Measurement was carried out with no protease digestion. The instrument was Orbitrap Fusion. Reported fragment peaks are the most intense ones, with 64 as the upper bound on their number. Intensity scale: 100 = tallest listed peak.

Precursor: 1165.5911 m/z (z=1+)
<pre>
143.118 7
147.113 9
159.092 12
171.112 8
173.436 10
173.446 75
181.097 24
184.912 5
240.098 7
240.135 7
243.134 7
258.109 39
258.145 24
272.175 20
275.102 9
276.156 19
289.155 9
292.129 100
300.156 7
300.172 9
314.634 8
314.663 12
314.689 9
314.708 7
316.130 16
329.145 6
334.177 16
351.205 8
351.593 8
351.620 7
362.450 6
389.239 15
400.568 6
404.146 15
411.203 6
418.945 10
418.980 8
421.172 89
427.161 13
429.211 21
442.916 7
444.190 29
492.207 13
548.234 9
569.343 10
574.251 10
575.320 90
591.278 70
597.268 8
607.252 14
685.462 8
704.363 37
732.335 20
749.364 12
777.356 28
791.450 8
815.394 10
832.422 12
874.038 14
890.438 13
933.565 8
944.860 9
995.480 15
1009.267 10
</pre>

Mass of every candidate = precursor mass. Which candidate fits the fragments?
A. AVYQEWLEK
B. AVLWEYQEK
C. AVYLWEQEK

Answer: A (AVYQEWLEK). Counting the matched b and y ions gives 12 for A, 5 for B and 7 for C.

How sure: 0.99
Peak assignments: y4+ at 575.320, YQE internal at 421.172, b5+ at 591.278, y5+ at 704.363, QEW internal at 444.190, b6+ at 777.356, y2-H2O+ at 258.145, EWL internal at 429.211, y2+ at 276.156, b3+ at 334.177, y7+ at 995.480, y3+ at 389.239, YQEW internal at 607.252, b7+ at 890.438, y6+ at 832.422, Imm-W at 159.092, a6+ at 749.364, b5-NH3+ at 574.251, y6-NH3+ at 815.394, y1+ at 147.113, b2+ at 171.112, a2+ at 143.118, EWL-H2O internal at 411.203